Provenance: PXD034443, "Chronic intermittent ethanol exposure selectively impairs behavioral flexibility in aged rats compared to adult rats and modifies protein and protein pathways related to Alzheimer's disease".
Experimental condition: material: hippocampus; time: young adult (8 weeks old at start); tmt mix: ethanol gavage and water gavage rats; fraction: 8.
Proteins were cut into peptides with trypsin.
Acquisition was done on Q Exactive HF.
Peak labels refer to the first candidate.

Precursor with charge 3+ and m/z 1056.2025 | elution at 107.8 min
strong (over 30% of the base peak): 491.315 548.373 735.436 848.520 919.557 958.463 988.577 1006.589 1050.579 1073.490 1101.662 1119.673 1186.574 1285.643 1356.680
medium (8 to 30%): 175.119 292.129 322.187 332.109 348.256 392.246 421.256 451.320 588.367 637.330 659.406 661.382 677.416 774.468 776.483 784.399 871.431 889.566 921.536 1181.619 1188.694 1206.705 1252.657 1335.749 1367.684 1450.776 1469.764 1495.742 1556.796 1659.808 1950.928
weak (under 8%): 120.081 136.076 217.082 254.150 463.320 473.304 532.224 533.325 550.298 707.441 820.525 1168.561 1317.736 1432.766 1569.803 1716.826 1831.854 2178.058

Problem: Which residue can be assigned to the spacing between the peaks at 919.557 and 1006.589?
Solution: For a gap of 87.032, the match is serine (S), with residue mass 87.032.

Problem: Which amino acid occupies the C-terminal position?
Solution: R = arginine.

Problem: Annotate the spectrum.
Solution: 175.119 [y1 +R], 322.187 [y2 +F], 421.256 [y3 +V], 550.298 [y4 +E], 637.330 [y5 +S], 784.399 [y6 +F], 871.431 [y7 +S], 958.463 [y8 +S], 1073.490 [y9 +D], 1186.574 [y10 +L], 1285.643 [y11 +V], 1356.680 [y12 +A], 1469.764 [y13 +L], 1556.796 [y14 +S], 1716.826 [y15 +C(+57.02)], 1831.854 [y16 +D], 392.246 [b1 +(+304.21)-S], 491.315 [b2 +V], 588.367 [b3 +P], 735.436 [b4 +F], 848.520 [b5 +L], 919.557 [b6 +A], 1006.589 [b7 +S], 1119.673 [b8 +L], 1206.705 [b9 +S], 1335.749 [b10 +E], 1450.776 [b11 +D], 1168.561 [y10-H2O], 473.304 [b2-H2O], 988.577 [b7-H2O], 1101.662 [b8-H2O], 1188.694 [b9-H2O], 1317.736 [b10-H2O], 1432.766 [b11-H2O], 463.320 [a2], 707.441 [a4], 820.525 [a5], 217.082 [internal-SE], 332.109 [internal-SED], 120.081 [F immonium]

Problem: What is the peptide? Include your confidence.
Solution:
- (+304.21)-SVPFLASLSEDC(+57.02)SLAVLDSSFSEVFR - near certain

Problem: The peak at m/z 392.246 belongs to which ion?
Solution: Identity of m/z 392.246: b1 - the first residue (S), charge 1+.

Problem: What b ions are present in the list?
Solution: b1, b2, b3, b4, b5, b6, b7, b8, b9, b10 and b11.

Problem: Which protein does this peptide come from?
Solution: Methylosome protein WDR77 (Wdr77, Q4QR85), residues 267 to 292.

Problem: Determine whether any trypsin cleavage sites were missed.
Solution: No missed sites.